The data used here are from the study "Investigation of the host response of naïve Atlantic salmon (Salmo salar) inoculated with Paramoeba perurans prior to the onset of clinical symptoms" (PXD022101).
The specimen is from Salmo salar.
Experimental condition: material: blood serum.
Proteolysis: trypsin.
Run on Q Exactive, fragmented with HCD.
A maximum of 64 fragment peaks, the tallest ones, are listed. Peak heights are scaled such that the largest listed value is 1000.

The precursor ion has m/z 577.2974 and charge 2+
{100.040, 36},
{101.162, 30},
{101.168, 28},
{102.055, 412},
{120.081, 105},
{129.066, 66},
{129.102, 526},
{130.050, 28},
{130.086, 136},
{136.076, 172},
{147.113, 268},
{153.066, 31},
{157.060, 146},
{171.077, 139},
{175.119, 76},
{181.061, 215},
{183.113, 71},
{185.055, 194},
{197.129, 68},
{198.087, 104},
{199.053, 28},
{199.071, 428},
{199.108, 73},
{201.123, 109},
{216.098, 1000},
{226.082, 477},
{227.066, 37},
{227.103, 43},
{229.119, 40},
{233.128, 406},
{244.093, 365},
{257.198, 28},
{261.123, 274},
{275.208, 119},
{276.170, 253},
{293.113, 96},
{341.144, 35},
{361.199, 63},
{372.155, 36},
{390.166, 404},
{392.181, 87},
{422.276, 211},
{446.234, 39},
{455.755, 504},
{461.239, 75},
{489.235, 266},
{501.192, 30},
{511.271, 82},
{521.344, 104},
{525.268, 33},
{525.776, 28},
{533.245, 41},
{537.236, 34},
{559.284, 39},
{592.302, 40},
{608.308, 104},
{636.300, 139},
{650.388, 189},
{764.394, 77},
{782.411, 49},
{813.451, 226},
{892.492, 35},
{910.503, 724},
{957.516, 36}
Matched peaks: 147.113 is y1 +K, 275.208 is y2 +K, 422.276 is y3 +F, 521.344 is y4 +V, 650.388 is y5 +E, 813.451 is y6 +Y, 910.503 is y7 +P, 455.755 is y7^2, 244.093 is b2 +NE, 341.144 is b3 +P, 129.102 is y1-18, 130.086 is y1-17, 257.198 is y2-18, 892.492 is y7-18, 511.271 is y8-18^2, 226.082 is b2-18, 227.066 is b2-17, 216.098 is a2, 199.108 is int(EP-28), 201.123 is int(EV-28), 227.103 is int(EP), 229.119 is int(EV), 233.128 is int(PY-28), 261.123 is int(PY), 276.170 is int(FK), 293.113 is int(YE), 372.155 is int(EPY-18), 390.166 is int(EPY), 392.181 is int(YEV), 489.235 is int(PYEV), 636.300 is int(PYEVF), 764.394 is int(PYEVFK), 102.055 is imm E, 120.081 is imm F, 136.076 is imm Y
Shortlist:
- NEPYEVFKK (prob. 99%)
Theoretical neutral mass: 1152.5815 Da
Intensity explained: 78%
Bonds covered: 7 of 8
Source protein: Alpha-2-macroglobulin (LOC106580921, A0A1S3NRT6)
Organism: Salmo salar